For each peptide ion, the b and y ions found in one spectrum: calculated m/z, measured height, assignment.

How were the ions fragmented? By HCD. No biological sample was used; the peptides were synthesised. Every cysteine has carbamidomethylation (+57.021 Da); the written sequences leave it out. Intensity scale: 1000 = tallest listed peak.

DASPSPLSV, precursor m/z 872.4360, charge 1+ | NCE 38
(118.086 40) <y1>
(187.071 370) <b2>
(205.118 470) <y2>
(274.103 270) <b3>
(318.202 190) <y3>
(371.156 130) <b4>
(415.255 1000) <y4>
(458.188 70) <b5>
(502.287 120) <y5>
(555.241 30) <b6>
(599.340 90) <y6>
(686.372 10) <y7>

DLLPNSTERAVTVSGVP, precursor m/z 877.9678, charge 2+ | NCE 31
(116.071 650) <y1>
(215.139 100) <y2>
(229.118 1000) <b2>
(342.202 350) <b3>
(549.283 90) <b10(2+)>
(640.330 260) <b6>
(649.341 170) <b12(2+)>
(707.370 100) <y14(2+)>
(763.912 60) <y15(2+)>
(1097.559 90) <b10>
(1196.627 300) <b11>
(1297.675 130) <b12>
(1396.743 110) <b13>
(1413.733 140) <y14>
(1540.797 120) <b15>

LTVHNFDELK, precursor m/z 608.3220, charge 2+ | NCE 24
(147.113 300) <y1>
(215.139 200) <b2>
(260.197 510) <y2>
(389.239 180) <y3>
(451.266 180) <b4>
(451.722 740) <y7(2+)>
(478.727 40) <b8(2+)>
(501.256 1000) <y8(2+)>
(504.266 40) <y4>
(535.269 20) <b9(2+)>
(551.780 650) <y9(2+)>
(565.309 90) <b5>
(651.335 120) <y5>
(712.378 50) <b6>
(765.378 470) <y6>
(827.405 200) <b7>
(902.437 620) <y7>
(956.447 520) <b8>
(1001.505 290) <y8>
(1069.531 290) <b9>
(1102.553 40) <y9>

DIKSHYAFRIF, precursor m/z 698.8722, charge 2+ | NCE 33
(166.086 230) <y1>
(229.118 120) <b2>
(279.170 40) <y2>
(357.213 110) <b3>
(435.271 130) <y3>
(444.245 270) <b4>
(477.253 440) <y7(2+)>
(520.769 250) <y8(2+)>
(559.791 230) <b9(2+)>
(581.304 120) <b5>
(582.340 200) <y4>
(584.817 550) <y9(2+)>
(616.333 70) <b10(2+)>
(641.359 250) <y10(2+)>
(653.377 610) <y5>
(744.367 70) <b6>
(815.405 40) <b7>
(816.440 990) <y6>
(953.499 660) <y7>
(1040.531 1000) <y8>
(1168.626 170) <y9>

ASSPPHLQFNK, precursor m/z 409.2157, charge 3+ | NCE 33
(131.081 590) <y2(2+)>
(147.113 370) <y1>
(159.076 310) <b2>
(261.156 280) <y2>
(325.187 20) <y5(2+)>
(393.716 570) <y6(2+)>
(408.224 230) <y3>
(442.243 810) <y7(2+)>
(490.769 870) <y8(2+)>
(534.285 90) <y9(2+)>
(536.283 270) <y4>
(649.367 510) <y5>
(786.426 440) <y6>
(883.478 1000) <y7>
(980.531 150) <y8>

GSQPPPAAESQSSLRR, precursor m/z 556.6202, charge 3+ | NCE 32
(145.061 20) <b2>
(175.119 30) <y1>
(552.791 30) <y10(2+)>
(601.318 240) <y11(2+)>
(649.844 420) <y12(2+)>
(698.371 1000) <y13(2+)>